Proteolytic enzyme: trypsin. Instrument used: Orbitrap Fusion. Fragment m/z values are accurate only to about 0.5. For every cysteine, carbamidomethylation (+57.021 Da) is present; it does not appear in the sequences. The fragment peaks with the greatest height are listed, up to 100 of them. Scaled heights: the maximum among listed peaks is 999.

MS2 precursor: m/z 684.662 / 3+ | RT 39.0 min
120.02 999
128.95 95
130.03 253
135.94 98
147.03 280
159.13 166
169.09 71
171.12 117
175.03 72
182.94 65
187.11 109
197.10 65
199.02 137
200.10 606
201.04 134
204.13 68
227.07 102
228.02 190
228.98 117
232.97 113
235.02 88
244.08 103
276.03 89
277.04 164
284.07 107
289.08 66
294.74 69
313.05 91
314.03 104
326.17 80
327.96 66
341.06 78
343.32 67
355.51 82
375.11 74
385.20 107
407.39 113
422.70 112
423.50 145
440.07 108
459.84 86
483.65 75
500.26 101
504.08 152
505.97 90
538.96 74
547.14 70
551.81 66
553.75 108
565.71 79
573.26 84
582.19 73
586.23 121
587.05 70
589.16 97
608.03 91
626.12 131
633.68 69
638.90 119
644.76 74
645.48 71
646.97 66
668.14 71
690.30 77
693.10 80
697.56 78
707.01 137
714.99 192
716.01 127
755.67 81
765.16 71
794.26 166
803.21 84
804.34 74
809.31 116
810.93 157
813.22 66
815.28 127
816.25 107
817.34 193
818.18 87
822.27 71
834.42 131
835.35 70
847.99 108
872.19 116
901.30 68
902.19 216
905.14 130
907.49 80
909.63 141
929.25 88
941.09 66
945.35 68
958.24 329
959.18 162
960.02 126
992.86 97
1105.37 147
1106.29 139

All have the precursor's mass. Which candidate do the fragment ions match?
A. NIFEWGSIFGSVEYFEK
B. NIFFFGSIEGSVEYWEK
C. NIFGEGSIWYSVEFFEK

A = NIFEWGSIFGSVEYFEK. b and y ions that find a matching peak: 15 for A, 6 for B and 7 for C.

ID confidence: confident, 99%
Annotated peaks: 120.02 = F immonium, 128.95 = y1-H2O, 135.94 = Y immonium, 147.03 = y1, 159.13 = W immonium, 200.10 = a2, 228.02 = b2, 276.03 = y2, 375.11 = b3, 504.08 = b4, 586.23 = y4, 690.30 = b5, 815.28 = b14++, 834.42 = b7, 835.35 = b7 isotope, 901.30 = y7, 958.24 = y8, 959.18 = y8 isotope, 1105.37 = y9